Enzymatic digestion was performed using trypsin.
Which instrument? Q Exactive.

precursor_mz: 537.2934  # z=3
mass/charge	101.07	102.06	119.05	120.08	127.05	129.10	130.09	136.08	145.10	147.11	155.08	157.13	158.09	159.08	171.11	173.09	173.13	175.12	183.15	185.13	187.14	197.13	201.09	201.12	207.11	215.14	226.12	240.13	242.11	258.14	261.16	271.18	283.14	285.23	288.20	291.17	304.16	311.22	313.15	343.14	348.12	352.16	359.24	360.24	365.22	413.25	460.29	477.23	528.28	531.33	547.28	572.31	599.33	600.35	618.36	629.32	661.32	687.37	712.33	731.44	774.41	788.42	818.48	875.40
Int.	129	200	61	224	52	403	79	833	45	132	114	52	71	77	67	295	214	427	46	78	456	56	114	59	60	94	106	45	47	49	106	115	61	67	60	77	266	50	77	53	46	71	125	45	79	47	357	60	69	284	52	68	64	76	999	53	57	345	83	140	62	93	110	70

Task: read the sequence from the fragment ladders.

A neutral mass of 1608.858 Da follows from the precursor at m/z 537.2934 with charge 3+.

Reading from the C-terminal end, the y series starts at water plus a proton (19.018):
y1 175.12: +156.10 = R
y2 288.20: +113.08 = L/I
y3 359.24: +71.04 = A
y4 460.29: +101.05 = T
y5 531.33: +71.04 = A
y6 618.36: +87.03 = S
y7 731.44: +113.08 = L/I
y8 818.48: +87.04 = S
From: last y ion; to: whole peptide (MH+); difference: 791.39 = an unassigned stretch

Stepping through the b ions from the N-terminus, beginning from a proton (1.007):
b 413.25: +412.24 = an unassigned stretch
b 528.28: +115.03 = D
b 629.32: +101.04 = T

From b 629.32, y 818.48 and the neutral mass: 163.07 = Y

From these steps alone: <412.24>DTYSLSATALR. Any L could be I.

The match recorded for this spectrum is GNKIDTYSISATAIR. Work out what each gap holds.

412.24: GNKI, 412.243 by calculation
Whole peptide: calculated 1608.847 Da, measured 1608.858.

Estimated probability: 0.99
Fragment assignments:
136.08	imm Y
145.10	internal AT-CO
155.08	internal AT-H2O
157.13	internal AI-CO
158.09	y1-NH3
159.08	internal SA
173.09	internal AT
173.13	internal SI-CO
175.12	y1
185.13	internal AI
201.12	internal SI
271.18	y2-NH3
283.14	b3-NH3
288.20	y2
359.24	y3
413.25	b4
460.29	y4
528.28	b5
531.33	y5
600.35	y6-H2O
618.36	y6
629.32	b6
731.44	y7
818.48	y8